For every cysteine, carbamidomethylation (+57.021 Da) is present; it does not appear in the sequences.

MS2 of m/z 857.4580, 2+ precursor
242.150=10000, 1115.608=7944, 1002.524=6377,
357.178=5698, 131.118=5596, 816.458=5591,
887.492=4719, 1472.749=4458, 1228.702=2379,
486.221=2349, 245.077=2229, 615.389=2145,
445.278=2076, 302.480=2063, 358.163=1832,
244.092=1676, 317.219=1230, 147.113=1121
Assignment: LQN[+0.9840]EILDASNGLGAAVK (confidence 99%)
Molecular formula: C73H124N20O27; Calculated mass: 1712.8945 Da; Precursor error: +4.1 ppm; Cleavages seen: 11 of 16; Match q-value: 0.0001; Neutral mass: 1712.901 Da
Assignments: y1 at 147.113 | b2 at 242.150 | int(QN[+0.9840]) at 244.092 | int(N[+0.9840]E) at 245.077 | y3 at 317.219 | b3 at 357.178 | int(N[+0.9840]EI) at 358.163 | y5 at 445.278 | b4 at 486.221 | y7 at 615.389 | y9 at 816.458 | y10 at 887.492 | y11 at 1002.524 | y12 at 1115.608 | y13 at 1228.702 | y15 at 1472.749

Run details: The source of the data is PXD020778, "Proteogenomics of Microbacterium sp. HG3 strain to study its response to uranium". Taxonomy: Microbacterium sp. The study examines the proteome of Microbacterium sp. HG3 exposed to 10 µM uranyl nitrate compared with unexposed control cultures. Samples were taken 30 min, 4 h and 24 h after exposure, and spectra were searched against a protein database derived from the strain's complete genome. Proteins were separated by SDS-PAGE, gel bands were excised and digested with trypsin, and peptides were analysed by nanoLC-MS/MS with a 180-min gradient on a Q Exactive HF. Conditions of this sample: strain: HG3. Peptides were produced with trypsin as the protease. Analysis was carried out on Q Exactive HF.